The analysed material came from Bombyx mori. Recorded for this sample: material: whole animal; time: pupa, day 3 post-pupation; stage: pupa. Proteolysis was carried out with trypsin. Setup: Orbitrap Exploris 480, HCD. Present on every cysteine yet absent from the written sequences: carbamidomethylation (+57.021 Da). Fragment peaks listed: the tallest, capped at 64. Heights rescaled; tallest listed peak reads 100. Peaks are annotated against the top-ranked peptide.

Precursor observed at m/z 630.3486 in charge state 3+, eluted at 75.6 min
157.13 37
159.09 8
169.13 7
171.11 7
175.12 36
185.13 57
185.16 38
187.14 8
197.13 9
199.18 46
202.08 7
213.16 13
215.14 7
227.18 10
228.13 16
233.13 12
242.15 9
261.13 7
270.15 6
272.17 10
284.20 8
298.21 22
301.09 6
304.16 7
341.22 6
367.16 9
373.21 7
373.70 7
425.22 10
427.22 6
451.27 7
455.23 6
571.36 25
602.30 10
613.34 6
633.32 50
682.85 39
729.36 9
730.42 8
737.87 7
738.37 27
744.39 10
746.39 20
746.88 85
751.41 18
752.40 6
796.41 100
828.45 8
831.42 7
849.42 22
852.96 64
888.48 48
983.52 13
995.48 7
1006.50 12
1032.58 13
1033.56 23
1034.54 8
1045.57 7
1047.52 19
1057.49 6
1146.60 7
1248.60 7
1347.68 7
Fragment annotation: [(175.12, "y1 +R"), (451.27, "y3 +YI"), (751.41, "y6 +SNV"), (995.48, "y8 +ED"), (633.32, "y11^2 +GGR"), (682.85, "y12^2 +V"), (746.88, "y13^2 +Q"), (796.41, "y14^2 +V"), (852.96, "y15^2 +I"), (888.48, "y16^2 +A"), (185.13, "b2 +LA"), (298.21, "b3 +I"), (613.34, "b12^2"), (1248.60, "y11-17"), (1347.68, "y12-17"), (737.87, "y13-18^2"), (738.37, "y13-17^2"), (157.13, "a2"), (185.16, "internal IV-28"), (202.08, "internal SN"), (213.16, "internal IV"), (228.13, "internal VQ"), (284.20, "internal AIV"), (341.22, "internal IVQ")]
Peptide matches:
1. LAIVQVGGREDSNVYIR [99%]
Mods: none; Molecular formula: C82H137N25O26; Theoretical neutral mass: 1888.0167 Da; Mass error: +3.9 ppm; Cleavages seen: 11 of 16; Observed mass: 1888.024 Da; Order taken from the database: G7-R9, E10-D11, N13-V14, Y15-I16